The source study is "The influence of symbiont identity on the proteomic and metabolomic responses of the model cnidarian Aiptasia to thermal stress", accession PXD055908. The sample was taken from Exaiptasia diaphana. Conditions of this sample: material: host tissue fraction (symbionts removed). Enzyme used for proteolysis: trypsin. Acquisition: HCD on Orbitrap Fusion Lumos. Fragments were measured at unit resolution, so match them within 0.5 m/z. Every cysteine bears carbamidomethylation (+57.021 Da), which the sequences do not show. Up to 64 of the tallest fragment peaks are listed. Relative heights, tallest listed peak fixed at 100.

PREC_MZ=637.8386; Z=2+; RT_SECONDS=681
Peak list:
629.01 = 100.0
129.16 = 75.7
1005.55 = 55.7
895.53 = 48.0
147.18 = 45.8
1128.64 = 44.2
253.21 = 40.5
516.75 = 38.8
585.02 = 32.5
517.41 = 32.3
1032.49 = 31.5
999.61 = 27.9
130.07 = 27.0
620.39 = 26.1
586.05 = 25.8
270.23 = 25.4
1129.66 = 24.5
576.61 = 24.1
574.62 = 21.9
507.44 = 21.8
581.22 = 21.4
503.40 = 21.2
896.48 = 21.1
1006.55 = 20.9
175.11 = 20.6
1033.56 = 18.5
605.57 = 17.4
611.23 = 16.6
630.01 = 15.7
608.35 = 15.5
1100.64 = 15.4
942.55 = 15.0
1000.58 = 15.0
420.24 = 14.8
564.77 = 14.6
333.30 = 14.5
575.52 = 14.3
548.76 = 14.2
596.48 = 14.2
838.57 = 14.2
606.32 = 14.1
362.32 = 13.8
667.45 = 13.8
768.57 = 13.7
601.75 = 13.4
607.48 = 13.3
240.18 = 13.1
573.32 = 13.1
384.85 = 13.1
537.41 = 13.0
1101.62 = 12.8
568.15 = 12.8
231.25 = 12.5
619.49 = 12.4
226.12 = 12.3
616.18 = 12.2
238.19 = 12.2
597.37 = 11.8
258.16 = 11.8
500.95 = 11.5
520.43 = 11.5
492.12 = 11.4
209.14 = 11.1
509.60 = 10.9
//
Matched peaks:
* 129.16 = y1-H2O
* 147.18 = y1
* 253.21 = b2-NH3
* 258.16 = y2-H2O
* 270.23 = b2
* 333.30 = y3
* 420.24 = y4
* 503.40 = y11++
* 507.44 = b5-H2O or y5
* 596.48 = b6
* 608.35 = y6
* 629.01 = prec-H2O++
* 667.45 = b7
* 768.57 = b8
* 838.57 = b9-NH3
* 942.55 = b10
* 999.61 = b11
* 1000.58 = b11 iso1
* 1005.55 = y11
* 1006.55 = y11 iso1
* 1100.64 = a12
* 1128.64 = b12
* 1129.66 = b12 iso1
Best hit: LRPSAAATSSGEK [0.99]
Modified residues: none
Calculated monoisotopic mass: 1273.6626 Da
Mass error: +0.0 ppm
Cleavages seen: 8 of 12
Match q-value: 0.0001
Protein: Ig-like domain-containing protein (A0A913Y702)
Position in protein: 414-426
Taxon: Exaiptasia diaphana
Observed mass: 1273.663 Da
Order taken from the database: L1-R2, P3-A6